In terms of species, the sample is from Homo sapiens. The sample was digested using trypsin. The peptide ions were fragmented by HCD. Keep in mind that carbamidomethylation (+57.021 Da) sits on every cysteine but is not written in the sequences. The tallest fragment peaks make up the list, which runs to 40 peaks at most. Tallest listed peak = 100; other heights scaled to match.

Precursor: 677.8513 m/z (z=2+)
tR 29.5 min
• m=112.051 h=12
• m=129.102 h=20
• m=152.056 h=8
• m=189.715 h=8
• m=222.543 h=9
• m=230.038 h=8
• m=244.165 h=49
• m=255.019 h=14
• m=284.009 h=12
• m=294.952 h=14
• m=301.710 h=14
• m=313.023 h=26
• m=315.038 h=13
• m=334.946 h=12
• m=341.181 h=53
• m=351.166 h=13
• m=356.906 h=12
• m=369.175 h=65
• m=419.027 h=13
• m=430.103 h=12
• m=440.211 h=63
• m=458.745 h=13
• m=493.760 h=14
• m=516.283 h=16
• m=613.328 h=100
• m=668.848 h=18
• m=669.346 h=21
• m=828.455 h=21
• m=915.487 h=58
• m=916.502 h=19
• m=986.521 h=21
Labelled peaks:
y1-H2O	129.102
y2	244.165
y3-NH3	341.181
b4-H2O	351.166
b4	369.175
b5	440.211
y10++	493.760
y6	613.328
p-H2O++	668.848
p-H2O++ isotope	669.346
y8	828.455
y9	915.487
y10	986.521
Top hit: (-17.03)-QGSLASSKPASNPK - probable
Formula: C57H95N17O21
Mass error: -0.6 ppm
Intensity explained: 69%
Species: Homo sapiens
Neutral mass: 1353.688 Da
Order not fixed by the main ion series: Q1-L4, S7-K8, P9-N12, P13-K14